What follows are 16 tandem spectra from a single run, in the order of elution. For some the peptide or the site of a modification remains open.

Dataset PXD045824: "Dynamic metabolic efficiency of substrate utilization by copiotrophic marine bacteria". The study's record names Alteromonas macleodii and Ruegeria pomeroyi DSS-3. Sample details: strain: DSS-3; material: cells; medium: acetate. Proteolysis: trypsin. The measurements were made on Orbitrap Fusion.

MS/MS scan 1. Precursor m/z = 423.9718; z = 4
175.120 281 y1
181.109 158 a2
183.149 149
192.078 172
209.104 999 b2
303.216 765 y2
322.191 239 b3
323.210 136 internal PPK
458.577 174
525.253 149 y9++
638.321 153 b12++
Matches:
#1 AHLPPKTGNETEDKR (confidence 90%)
Bonds covered: 6 of 14
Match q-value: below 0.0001

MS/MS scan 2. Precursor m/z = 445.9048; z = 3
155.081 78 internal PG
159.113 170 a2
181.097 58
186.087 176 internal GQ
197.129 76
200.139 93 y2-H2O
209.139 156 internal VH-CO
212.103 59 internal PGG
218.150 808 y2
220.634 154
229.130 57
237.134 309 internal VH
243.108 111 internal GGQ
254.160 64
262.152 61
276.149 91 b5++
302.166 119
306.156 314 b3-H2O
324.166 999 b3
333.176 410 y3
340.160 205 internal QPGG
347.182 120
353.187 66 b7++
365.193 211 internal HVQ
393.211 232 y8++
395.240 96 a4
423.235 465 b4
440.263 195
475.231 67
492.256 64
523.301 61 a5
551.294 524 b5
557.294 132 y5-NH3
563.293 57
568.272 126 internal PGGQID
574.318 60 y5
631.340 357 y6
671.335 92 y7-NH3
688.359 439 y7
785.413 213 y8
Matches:
#1 SVHVQPGGQIDAK (confidence 99%)
Bonds covered: 8 of 12
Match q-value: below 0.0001

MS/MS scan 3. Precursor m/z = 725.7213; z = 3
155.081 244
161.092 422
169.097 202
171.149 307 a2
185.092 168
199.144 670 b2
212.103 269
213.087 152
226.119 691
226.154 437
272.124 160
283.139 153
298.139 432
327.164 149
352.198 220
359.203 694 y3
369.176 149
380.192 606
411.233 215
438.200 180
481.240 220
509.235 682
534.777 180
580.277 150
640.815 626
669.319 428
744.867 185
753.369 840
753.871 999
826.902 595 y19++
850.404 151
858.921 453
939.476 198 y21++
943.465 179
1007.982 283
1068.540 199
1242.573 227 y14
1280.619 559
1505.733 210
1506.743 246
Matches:
#1 VVVPKPGAGKPSAGGSSPAGDPSR (confidence 60%)

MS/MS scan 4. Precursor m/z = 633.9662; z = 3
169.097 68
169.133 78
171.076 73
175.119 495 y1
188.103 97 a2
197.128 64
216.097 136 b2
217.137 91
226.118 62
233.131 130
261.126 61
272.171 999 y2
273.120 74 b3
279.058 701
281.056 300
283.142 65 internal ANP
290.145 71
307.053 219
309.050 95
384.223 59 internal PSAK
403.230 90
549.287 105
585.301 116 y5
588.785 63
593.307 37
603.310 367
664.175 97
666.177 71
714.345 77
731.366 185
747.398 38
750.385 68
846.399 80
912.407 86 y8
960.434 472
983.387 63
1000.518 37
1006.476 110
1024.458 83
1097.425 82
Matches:
#1 NTGFANPSAKPDDPTDPR (confidence 90%)
Bonds covered: 6 of 17
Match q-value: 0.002

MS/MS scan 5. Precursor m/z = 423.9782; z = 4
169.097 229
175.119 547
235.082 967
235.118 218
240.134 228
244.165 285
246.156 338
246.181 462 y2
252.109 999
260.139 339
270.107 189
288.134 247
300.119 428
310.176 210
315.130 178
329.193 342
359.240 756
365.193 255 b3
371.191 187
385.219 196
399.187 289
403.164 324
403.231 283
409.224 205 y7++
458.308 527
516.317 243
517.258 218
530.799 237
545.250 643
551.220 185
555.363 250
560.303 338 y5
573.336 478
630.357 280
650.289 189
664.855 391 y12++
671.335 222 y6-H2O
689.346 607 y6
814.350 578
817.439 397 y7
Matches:
#1 LNHPSDVLKEGQEVK (confidence 90%)
Bonds covered: 5 of 14
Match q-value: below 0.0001
Another precursor seems to contribute: LRDC[Carbamidomethyl]PGDVLAR [z=3] - y1 175.119, y2 246.156, y3 359.240, b3 385.219, y4 458.308, b4 545.250, y5 573.336, y6 630.357, b7 814.350

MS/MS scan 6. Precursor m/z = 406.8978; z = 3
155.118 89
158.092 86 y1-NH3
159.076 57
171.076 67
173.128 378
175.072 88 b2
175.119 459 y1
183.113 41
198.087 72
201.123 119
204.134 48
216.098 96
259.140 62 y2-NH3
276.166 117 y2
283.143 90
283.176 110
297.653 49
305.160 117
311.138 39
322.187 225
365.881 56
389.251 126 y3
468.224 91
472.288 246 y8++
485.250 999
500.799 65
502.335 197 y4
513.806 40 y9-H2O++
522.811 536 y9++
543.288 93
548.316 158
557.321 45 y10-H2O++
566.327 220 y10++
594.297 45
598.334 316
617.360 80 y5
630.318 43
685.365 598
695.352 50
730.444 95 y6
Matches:
#1 SSTGRLDLLTR (confidence 99%)
Bonds covered: 9 of 10
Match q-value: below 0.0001
Another precursor seems to contribute: GASLYFR [z=2] - b3 216.098, y2 322.187, y3 485.250, y4 598.334, y5 685.365

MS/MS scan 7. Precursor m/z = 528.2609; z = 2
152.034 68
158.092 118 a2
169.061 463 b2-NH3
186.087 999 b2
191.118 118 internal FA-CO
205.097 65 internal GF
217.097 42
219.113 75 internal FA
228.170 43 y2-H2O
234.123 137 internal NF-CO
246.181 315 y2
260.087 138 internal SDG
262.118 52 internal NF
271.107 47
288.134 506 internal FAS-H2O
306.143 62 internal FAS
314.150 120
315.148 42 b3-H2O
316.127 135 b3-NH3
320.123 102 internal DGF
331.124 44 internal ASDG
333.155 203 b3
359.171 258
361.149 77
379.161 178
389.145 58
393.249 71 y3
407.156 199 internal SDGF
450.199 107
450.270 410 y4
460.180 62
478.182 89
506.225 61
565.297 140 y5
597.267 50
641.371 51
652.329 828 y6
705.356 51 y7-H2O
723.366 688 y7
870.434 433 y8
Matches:
#1 ANFASDGFVK (confidence 99%)
Bonds covered: 7 of 9
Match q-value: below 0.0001

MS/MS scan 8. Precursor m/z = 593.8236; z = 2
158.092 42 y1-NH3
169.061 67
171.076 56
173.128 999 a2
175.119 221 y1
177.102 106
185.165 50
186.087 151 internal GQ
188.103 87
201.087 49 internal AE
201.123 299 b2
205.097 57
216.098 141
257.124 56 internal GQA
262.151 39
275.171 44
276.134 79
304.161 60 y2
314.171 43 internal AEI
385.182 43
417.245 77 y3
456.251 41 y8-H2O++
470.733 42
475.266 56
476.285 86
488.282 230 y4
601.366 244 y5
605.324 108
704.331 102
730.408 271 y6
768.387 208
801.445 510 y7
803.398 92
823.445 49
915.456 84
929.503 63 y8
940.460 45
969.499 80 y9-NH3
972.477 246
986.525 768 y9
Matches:
#1 SIGQAEIALER (confidence 99%)
Bonds covered: 9 of 10
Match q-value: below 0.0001

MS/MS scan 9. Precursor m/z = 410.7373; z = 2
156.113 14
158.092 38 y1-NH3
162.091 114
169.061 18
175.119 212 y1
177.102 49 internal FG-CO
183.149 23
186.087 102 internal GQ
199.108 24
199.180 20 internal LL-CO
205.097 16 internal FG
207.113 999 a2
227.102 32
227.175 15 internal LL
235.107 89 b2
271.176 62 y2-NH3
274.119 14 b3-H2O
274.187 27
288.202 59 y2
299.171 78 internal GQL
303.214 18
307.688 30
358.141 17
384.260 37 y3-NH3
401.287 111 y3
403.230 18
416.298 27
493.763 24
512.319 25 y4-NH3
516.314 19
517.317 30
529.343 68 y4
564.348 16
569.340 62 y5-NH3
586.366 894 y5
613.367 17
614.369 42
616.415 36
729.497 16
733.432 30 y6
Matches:
#1 SFGQLLR (confidence 99%)
Bonds covered: 6 of 6
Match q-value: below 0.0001

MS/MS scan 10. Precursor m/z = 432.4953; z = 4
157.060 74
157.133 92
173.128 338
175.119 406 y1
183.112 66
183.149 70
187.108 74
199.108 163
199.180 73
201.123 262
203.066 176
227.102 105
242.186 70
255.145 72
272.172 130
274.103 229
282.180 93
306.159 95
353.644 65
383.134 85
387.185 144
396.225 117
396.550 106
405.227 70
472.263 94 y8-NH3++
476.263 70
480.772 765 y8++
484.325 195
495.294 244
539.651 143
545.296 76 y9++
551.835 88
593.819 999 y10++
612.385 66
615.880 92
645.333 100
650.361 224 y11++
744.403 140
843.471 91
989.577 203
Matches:
#1 GAVSLLPEPFREGAKR (confidence 90%)
Bonds covered: 5 of 15
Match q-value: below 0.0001

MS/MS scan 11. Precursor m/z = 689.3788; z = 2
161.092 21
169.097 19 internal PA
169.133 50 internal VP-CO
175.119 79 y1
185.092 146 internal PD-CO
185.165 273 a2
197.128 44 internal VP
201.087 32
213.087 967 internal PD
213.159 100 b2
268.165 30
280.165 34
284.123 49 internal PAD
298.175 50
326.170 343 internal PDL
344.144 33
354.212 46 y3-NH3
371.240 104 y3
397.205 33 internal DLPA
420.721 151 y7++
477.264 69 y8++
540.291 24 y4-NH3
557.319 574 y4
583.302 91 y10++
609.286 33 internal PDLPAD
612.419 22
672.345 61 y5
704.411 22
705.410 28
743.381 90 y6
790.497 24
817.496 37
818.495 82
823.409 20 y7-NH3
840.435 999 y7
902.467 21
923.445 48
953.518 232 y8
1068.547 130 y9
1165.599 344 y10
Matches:
#1 IVPDLPADWPVR (confidence 99%)
Bonds covered: 9 of 11
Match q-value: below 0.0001

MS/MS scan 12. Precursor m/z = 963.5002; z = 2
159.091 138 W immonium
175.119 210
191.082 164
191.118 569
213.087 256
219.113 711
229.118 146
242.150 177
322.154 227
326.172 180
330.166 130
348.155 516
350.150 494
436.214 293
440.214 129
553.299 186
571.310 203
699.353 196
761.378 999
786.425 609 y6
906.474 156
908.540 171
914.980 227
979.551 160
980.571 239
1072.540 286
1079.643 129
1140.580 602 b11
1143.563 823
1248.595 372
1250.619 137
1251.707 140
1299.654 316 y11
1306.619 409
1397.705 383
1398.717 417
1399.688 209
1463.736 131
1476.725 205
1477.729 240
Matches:
#1 GVQSVRPAVMDWLSQRP (confidence 60%)

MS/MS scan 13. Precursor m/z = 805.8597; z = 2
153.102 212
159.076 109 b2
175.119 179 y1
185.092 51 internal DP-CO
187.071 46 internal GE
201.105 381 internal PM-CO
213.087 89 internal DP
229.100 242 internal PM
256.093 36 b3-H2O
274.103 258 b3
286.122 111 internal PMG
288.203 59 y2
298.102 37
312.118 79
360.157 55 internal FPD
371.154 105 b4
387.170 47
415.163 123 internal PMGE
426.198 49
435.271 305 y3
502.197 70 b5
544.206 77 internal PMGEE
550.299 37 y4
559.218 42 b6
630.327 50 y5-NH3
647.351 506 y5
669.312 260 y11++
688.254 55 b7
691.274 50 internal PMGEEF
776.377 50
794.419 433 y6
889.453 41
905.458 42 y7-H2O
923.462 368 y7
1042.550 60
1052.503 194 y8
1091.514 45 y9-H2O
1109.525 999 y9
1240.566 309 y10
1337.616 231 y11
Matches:
#1 TGDPMGEEFPDFIR (confidence 99%)
Bonds covered: 12 of 13
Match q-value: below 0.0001

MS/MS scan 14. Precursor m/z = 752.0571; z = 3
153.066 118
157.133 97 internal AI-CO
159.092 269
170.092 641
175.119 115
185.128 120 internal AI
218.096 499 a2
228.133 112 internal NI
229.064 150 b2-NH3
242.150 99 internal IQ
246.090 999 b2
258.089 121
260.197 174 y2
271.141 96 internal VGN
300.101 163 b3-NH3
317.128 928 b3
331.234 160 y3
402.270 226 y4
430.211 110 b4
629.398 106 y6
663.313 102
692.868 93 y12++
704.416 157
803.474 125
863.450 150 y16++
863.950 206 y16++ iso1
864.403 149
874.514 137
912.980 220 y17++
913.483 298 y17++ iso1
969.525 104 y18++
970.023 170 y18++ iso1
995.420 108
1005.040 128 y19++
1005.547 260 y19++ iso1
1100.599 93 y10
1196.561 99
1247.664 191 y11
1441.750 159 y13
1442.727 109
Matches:
#1 NMAIVGNIGHFDNEIQVAALK (confidence 99%)
Bonds covered: 12 of 20
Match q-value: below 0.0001

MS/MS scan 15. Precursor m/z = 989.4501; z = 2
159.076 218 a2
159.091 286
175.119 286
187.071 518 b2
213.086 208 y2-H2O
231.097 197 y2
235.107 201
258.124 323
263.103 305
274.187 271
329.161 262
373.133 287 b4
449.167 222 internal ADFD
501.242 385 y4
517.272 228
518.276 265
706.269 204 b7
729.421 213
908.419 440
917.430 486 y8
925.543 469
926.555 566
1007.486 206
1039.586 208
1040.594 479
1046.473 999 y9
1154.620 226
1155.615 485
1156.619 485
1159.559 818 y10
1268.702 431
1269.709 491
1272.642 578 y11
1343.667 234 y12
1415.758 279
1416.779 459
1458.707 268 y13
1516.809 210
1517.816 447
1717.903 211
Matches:
#1 DAADFDALIESSLENRPD (confidence 99%)
Bonds covered: 10 of 17
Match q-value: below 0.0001

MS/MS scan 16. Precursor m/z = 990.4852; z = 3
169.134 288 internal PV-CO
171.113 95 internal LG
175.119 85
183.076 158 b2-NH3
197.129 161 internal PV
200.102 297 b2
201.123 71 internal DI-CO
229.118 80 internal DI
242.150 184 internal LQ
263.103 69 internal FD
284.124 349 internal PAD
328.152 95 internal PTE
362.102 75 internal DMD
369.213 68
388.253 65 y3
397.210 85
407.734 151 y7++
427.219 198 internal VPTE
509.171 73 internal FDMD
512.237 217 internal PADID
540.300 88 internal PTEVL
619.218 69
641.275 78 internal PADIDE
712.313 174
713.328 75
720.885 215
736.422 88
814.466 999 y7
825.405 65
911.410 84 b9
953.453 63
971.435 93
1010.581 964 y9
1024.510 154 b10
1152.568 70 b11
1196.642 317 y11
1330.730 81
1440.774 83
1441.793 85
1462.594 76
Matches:
#1 AQPADIDEALQFDMDLGEPVPTEVLQK (confidence 90%)
Bonds covered: 8 of 26
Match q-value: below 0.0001